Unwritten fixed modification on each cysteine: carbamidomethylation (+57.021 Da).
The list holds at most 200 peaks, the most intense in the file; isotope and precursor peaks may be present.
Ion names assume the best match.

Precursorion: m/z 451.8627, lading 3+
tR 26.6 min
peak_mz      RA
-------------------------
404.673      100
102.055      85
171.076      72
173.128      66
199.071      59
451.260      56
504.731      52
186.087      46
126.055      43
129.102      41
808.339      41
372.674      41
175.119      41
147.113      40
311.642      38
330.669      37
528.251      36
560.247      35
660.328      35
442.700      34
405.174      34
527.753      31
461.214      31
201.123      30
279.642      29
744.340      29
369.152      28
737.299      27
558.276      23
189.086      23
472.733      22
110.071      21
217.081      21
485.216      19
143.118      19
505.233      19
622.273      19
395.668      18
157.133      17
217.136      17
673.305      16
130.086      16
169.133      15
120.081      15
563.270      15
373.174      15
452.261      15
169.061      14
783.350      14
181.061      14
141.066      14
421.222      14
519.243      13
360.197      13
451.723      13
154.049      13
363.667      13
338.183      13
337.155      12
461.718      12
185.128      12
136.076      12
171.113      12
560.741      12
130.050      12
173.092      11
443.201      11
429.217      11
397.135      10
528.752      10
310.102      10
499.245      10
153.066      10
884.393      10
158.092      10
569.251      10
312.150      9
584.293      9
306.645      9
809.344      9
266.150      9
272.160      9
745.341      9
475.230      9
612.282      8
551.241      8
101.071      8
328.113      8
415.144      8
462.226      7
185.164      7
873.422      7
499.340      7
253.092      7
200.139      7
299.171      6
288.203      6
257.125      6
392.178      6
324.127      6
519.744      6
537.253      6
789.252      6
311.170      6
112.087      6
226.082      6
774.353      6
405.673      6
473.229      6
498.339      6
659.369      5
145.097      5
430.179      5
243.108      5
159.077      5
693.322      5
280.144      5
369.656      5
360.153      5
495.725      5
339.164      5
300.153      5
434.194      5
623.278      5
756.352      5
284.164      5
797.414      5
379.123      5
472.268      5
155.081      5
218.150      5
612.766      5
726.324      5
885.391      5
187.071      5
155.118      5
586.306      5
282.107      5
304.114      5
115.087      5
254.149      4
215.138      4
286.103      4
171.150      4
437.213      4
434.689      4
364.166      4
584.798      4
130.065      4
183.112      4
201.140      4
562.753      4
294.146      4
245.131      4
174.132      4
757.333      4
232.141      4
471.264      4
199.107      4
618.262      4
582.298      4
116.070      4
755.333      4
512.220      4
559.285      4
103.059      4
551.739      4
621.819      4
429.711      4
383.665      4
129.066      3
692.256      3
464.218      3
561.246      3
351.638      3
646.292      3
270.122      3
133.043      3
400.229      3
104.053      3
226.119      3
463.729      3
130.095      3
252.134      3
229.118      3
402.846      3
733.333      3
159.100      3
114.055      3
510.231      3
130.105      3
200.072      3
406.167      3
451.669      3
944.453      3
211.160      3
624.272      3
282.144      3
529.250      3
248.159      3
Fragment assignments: 175.12 y1, 338.18 y2, 485.22 y3, 243.11 y3 2+, 622.27 y4, 311.64 y4 2+, 737.30 y5, 369.15 y5 2+, 808.34 y6, 404.67 y6 2+, 461.21 y7 2+, 504.73 y8 2+, 569.25 y9 2+, 612.77 y10 2+, 217.08 b2, 158.09 y1-NH3, 558.28 y4-CH4SO, 279.64 y4-CH4SO 2+, 673.31 y5-CH4SO, 337.16 y5-CH4SO 2+, 360.15 y5-H2O 2+, 744.34 y6-CH4SO, 372.67 y6-CH4SO 2+, 395.67 y6-H2O 2+, 429.22 y7-CH4SO 2+, 944.45 y8-CH4SO, 472.73 y8-CH4SO 2+, 495.73 y8-H2O 2+, 537.25 y9-CH4SO 2+, 560.25 y9-H2O 2+, 560.74 y9-NH3 2+, 199.07 b2-H2O, 328.11 b3-H2O, 415.14 b4-H2O, 102.06 a1, 189.09 a2, 254.15 internal SIA-H2O, 272.16 internal SIA, 286.10 internal SES-H2O, 300.15 internal IAD, 304.11 internal SES, 324.13 internal ADH, 437.21 internal IADH, 104.05 imm. M, 110.07 imm. H, 112.09 imm. R-NH3, 136.08 imm. Y, 103.06 a1 M+1, 200.07 b2-H2O M+1, 280.14 y4-CH4SO 2+ M+1, 369.66 y5 2+ M+1, 373.17 y6-CH4SO 2+ M+1, 405.17 y6 2+ M+1, 405.67 y6 2+ M+2, 461.72 y7 2+ M+1, 505.23 y8 2+ M+1, 561.25 y9-NH3 2+ M+1, 623.28 y4 M+1, 745.34 y6-CH4SO M+1, 809.34 y6 M+1
Likeliest peptide: ESESIADHM(+15.99)YR 0.99
Modifications: oxidation on M9
Elemental formula: C55H84N16O22S
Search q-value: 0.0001
Neutral mass: 1352.566 Da

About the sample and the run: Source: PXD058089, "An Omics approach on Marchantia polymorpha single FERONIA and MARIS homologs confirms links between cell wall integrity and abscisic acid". The specimen is from Marchantia polymorpha. Sample conditions: run type: fraction series; material: thallus with rhizoids; pooled conditions: Tak-1, Tak-2, Mpfer-1, Mpmri-1; extract: strong cation exchange fractionation; fraction: SCX fraction 7. Digestion enzyme: trypsin. Spectra were recorded on Q Exactive Plus using HCD fragmentation.